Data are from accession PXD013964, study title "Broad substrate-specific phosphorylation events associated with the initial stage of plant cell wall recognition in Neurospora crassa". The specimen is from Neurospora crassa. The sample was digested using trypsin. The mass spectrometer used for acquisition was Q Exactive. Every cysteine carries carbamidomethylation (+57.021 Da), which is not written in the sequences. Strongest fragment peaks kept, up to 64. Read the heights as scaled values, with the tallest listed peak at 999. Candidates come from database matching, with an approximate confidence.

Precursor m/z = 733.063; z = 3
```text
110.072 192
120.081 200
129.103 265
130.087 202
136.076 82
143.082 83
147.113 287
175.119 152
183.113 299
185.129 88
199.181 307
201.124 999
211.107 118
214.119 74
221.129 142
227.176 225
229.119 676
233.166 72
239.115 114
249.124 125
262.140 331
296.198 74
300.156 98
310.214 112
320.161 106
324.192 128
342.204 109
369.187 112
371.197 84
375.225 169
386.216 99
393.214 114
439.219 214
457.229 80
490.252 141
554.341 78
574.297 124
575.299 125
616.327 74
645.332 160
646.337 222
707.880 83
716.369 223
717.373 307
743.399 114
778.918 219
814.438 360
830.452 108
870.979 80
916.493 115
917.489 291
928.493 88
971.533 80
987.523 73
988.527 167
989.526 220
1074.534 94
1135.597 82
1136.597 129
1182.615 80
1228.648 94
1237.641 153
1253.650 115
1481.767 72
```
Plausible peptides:
  EVLDIAAAAIRPGITTDDLDK [99%]
Mods: none | Chemical formula: C95H161N25O34 | Monoisotopic mass: 2196.1638 Da | Share of listed intensity explained: 47% | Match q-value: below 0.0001 | Protein: Methionine aminopeptidase (NCU06923, Q7S3D0) | Species: Neurospora crassa | Measured neutral mass: 2196.167 Da
Identified fragments: 129.103 -> y1-18; 130.087 -> y1-17; 143.082 -> AA internal; 147.113 -> y1; 185.129 -> IA internal; 201.124 -> a2; 211.107 -> b2-18; 214.119 -> AAA internal; 229.119 -> b2; 262.140 -> y2; 300.156 -> DIA internal; 324.192 -> b3-18; 342.204 -> b3; 375.225 -> y3; 439.219 -> b4-18; 457.229 -> b4; 490.252 -> y4; 707.880 -> y13^2; 743.399 -> y14^2; 778.918 -> y15^2; 814.438 -> y16^2; 870.979 -> y17^2; 928.493 -> y18^2; 1074.534 -> y10